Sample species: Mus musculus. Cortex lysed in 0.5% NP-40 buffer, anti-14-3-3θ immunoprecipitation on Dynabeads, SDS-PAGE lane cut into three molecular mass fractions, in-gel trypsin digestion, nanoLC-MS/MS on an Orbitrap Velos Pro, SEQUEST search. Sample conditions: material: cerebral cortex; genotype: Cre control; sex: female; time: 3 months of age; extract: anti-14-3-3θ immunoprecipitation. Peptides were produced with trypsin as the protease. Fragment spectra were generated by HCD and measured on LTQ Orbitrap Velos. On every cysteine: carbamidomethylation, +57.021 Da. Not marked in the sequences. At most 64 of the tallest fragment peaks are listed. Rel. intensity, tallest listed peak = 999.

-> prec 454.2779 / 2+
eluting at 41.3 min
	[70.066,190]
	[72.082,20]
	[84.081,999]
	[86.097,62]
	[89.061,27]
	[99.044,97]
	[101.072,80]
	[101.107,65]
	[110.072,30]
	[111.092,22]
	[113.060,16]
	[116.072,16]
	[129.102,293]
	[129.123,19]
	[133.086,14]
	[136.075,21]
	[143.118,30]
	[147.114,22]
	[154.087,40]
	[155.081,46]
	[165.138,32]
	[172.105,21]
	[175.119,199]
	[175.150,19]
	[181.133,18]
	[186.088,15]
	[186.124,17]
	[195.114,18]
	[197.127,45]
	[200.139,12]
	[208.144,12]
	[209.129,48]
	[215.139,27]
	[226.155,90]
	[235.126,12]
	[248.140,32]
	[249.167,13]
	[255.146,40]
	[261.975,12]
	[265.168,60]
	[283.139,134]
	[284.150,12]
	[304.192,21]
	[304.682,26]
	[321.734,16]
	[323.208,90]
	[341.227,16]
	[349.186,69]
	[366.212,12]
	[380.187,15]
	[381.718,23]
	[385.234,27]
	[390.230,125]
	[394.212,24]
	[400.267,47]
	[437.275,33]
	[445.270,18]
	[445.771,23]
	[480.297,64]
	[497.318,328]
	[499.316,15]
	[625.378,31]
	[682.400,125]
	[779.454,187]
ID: KPGQPPKR - 0.99
Mods: none
Elemental formula: C40H70N14O10
Calculated monoisotopic mass: 906.5399 Da
Precursor error: +1.4 ppm
Bond coverage: 6 of 7
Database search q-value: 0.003
Measured neutral mass: 906.541 Da
Cleavage: one end was not made by the enzyme
Ion assignments:
84.08  Imm-K-NH3
497.32  y4
175.12  y1
70.07  Imm-P
779.45  y7
283.14  internal-PGQ
390.23  y7++
682.40  y6
323.21  internal-PPK
226.16  b2
101.07  Imm-Q
101.11  a1
480.30  y4-NH3
265.17  b3-H2O
209.13  b2-NH3
400.27  y3
625.38  y5
304.68  y5-NH3++
394.21  b4-NH3
381.72  y7-NH3++
445.27  parent-H2O++
249.17  y4++
208.14  b2-H2O